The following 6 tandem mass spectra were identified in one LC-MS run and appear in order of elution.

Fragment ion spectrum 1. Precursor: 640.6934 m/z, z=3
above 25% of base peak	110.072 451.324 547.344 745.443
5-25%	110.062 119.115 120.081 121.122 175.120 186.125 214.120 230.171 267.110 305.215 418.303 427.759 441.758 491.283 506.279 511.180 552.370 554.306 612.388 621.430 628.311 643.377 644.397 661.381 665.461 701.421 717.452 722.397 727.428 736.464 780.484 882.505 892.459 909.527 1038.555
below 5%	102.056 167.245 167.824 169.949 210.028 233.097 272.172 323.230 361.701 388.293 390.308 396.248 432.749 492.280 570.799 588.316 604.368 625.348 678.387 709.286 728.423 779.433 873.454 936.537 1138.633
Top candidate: (tmtpro)-LEPTHEEDLTK(tmtpro) - very strong
PTMs: a TMTpro tag on the N-terminus and a TMTpro tag on K11
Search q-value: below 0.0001
Order not fixed by the main ion series: none
Assigned peaks: 451.324: y1; 552.370: y2; 665.461: y3; 780.484: y4; 909.527: y5; 1038.555: y6; 588.316: y7^2; 418.303: b1; 547.344: b2; 644.397: b3; 745.443: b4; 882.505: b5; 441.758: b5^2; 506.279: b6^2; 570.799: b7^2; 628.311: b8^2; 727.428: b4-H2O; 432.749: b5-H2O^2; 390.308: a1; 717.452: a4; 267.110: internal-HE; 511.180: internal-HEED; 709.286: internal-PTHEED; 102.056: immonium E; 110.072: immonium H; 305.215: cleaved tag

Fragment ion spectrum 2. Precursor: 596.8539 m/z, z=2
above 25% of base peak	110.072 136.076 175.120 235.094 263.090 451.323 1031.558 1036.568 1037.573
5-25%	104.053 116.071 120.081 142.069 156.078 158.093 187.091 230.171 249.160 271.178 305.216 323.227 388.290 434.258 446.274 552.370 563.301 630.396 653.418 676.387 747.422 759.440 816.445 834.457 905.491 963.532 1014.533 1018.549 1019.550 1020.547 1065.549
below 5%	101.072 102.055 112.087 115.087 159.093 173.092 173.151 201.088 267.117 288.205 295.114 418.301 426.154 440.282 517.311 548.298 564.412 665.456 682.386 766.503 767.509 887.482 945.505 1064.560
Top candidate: (tmtpro)-EELASALR - strong
PTMs: a TMTpro tag on the N-terminus
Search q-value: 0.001
Order not fixed by the main ion series: none
Assigned peaks: 175.120: y1; 288.205: y2; 446.274: y4; 517.311: y5; 630.396: y6; 759.440: y7; 434.258: b1; 563.301: b2; 676.387: b3; 747.422: b4; 834.457: b5; 905.491: b6; 158.093: y1-NH3; 271.178: y2-NH3; 816.445: b5-H2O; 887.482: b6-H2O; 102.055: immonium E; 112.087: immonium R-NH3; 305.216: cleaved tag

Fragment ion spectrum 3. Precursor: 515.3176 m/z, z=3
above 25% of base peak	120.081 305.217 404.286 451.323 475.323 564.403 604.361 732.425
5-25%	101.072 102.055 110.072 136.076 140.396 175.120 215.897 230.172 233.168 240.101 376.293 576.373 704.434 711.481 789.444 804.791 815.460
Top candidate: (tmtpro)-VAEQTFIK(tmtpro) - very strong
PTMs: a TMTpro tag on the N-terminus and a TMTpro tag on K8
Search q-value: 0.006
Order not fixed by the main ion series: none
Assigned peaks: 451.323: y1; 564.403: y2; 711.481: y3; 404.286: b1; 475.323: b2; 604.361: b3; 732.425: b4; 815.460: b5-H2O; 376.293: a1; 576.373: a3; 704.434: a4; 101.072: immonium Q; 102.055: immonium E; 120.081: immonium F; 305.217: cleaved tag

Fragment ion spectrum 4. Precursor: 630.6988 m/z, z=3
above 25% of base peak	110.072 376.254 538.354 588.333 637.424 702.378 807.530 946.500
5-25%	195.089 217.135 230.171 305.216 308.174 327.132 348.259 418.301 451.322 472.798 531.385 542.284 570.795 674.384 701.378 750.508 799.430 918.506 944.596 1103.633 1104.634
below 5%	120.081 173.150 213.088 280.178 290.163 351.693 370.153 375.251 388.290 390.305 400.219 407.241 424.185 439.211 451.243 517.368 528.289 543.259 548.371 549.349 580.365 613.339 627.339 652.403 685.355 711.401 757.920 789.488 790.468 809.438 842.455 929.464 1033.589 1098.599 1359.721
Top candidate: (tmtpro)-APDNPFHGIVSK(tmtpro) - very strong
PTMs: a TMTpro tag on the N-terminus and a TMTpro tag on K12
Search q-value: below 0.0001
Order not fixed by the main ion series: P2-D3
Assigned peaks: 451.322: y1; 538.354: y2; 637.424: y3; 750.508: y4; 807.530: y5; 944.596: y6; 472.798: y6^2; 757.920: y11^2; 376.254: b1; 588.333: b3; 702.378: b4; 799.430: b5; 946.500: b6; 542.284: b7^2; 570.795: b8^2; 627.339: b9^2; 685.355: b4-NH3; 348.259: a1; 674.384: a4; 918.506: a6; 195.089: internal-HG; 213.088: internal-PD; 308.174: internal-HGI; 327.132: internal-PDN; 407.241: internal-HGIV; 424.185: internal-PDNP; 439.211: internal-PFHG; 110.072: immonium H; 120.081: immonium F; 305.216: cleaved tag

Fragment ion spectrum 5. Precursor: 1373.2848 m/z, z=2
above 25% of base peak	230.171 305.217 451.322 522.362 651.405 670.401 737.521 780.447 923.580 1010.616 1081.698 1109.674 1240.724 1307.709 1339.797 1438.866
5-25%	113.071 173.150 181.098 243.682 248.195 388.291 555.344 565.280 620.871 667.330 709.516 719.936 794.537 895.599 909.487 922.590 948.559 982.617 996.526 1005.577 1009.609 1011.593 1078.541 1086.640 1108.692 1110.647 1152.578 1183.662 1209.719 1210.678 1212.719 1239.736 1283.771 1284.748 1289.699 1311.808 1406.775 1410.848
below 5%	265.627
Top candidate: (tmtpro)-K(tmtpro)GESVMVVPTLSEEEAK(tmtpro) - very strong
PTMs: a TMTpro tag on the N-terminus, a TMTpro tag on K1 and a TMTpro tag on K17
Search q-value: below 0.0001
Order not fixed by the main ion series: P9-L11
Assigned peaks: 451.322: y1; 522.362: y2; 651.405: y3; 780.447: y4; 909.487: y5; 996.526: y6; 1307.709: y9; 1406.775: y10; 737.521: b1; 794.537: b2; 923.580: b3; 1010.616: b4; 1109.674: b5; 1240.724: b6; 1339.797: b7; 1438.866: b8; 719.936: b8^2; 1289.699: y9-H2O; 895.599: a3; 982.617: a4; 1081.698: a5; 1311.808: a7; 305.217: cleaved tag

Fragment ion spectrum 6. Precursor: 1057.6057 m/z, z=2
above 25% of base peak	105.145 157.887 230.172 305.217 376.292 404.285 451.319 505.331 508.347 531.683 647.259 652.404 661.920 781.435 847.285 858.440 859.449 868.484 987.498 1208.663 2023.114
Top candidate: (tmtpro)-VTFESPLELSAQGK(tmtpro) - very strong
PTMs: a TMTpro tag on the N-terminus and a TMTpro tag on K14
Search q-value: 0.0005
Order not fixed by the main ion series: P6-Q12
Assigned peaks: 451.319: y1; 508.347: y2; 404.285: b1; 505.331: b2; 652.404: b3; 781.435: b4; 868.484: b5; 376.292: a1; 305.217: cleaved tag

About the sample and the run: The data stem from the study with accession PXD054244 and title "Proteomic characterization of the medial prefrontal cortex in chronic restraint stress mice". The sample was obtained from Mus musculus. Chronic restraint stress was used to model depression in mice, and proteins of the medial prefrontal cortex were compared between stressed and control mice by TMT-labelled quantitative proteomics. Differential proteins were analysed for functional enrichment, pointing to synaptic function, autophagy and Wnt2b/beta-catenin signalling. Sample conditions: material: medial prefrontal cortex. Proteolytic enzyme: trypsin. Run on Orbitrap Fusion Lumos.